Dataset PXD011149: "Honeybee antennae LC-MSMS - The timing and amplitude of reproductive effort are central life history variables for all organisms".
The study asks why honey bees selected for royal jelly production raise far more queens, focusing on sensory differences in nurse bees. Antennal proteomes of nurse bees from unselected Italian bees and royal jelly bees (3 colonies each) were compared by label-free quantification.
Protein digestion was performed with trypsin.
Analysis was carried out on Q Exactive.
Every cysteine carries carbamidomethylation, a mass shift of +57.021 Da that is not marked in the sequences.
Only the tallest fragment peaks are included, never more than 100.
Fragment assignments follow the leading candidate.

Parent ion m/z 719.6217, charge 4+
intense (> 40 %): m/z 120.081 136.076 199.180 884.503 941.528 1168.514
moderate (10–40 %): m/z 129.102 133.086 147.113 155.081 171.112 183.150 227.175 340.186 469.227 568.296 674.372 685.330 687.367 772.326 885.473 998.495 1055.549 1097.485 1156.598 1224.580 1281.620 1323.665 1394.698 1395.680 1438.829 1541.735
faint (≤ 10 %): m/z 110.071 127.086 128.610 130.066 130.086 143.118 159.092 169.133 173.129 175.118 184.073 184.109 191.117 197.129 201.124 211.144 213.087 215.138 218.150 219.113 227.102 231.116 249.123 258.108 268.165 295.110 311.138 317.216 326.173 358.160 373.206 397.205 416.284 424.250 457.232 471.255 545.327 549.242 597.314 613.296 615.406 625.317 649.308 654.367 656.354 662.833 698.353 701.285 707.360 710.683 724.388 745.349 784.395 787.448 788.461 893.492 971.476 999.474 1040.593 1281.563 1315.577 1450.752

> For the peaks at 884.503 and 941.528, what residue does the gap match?
The two peaks differ by 57.025; this matches glycine (G), residue mass 57.021.

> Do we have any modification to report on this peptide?
No, none to report.

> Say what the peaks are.
immonium H = 110.071; immonium F = 120.081; int GP-CO = 127.086; y1-H2O = 129.102; y1-NH3 = 130.086; immonium Y = 136.076; int VA-CO = 143.118; y1 = 147.113; int GP = 155.081; int VA = 171.112; int LP-CO = 183.150; int AF-CO = 191.117; a2 = 199.180; y2-NH3 = 201.124; int LP = 211.144; y2 = 218.150; int AF = 219.113; int PE = 227.102; b2 = 227.175; int MV = 231.116; int GPI = 268.165; int YM = 295.110; int FY = 311.138; y3 = 317.216; int LPE = 340.186; int EEV = 358.160; int PEVA = 397.205; y4 = 416.284; int PIEE = 469.227; y5 = 545.327; int PIEEV = 568.296; y6-H2O = 656.354; y6 = 674.372; y7 = 787.448; y8 = 884.503; y9 = 941.528; b9 = 998.495; y10 = 1040.593; y19-H2O^2+ = 1055.549; b11 = 1224.580; b12 = 1323.665; b13 = 1394.698; b14 = 1541.735

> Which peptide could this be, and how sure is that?
ILAGDYDHLPEVAFYMVGPIEEVVAK
Probability correct: 99%

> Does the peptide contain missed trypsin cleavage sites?
Missed sites: 0.

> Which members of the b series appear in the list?
b2, b9, b11, b12, b13 and b14.

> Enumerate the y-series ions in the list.
y1, y2, y3, y4, y5, y6, y7, y8, y9 and y10.

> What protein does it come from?
ATP synthase subunit beta (551766, A0A7M7GTH2), residues 484 to 509.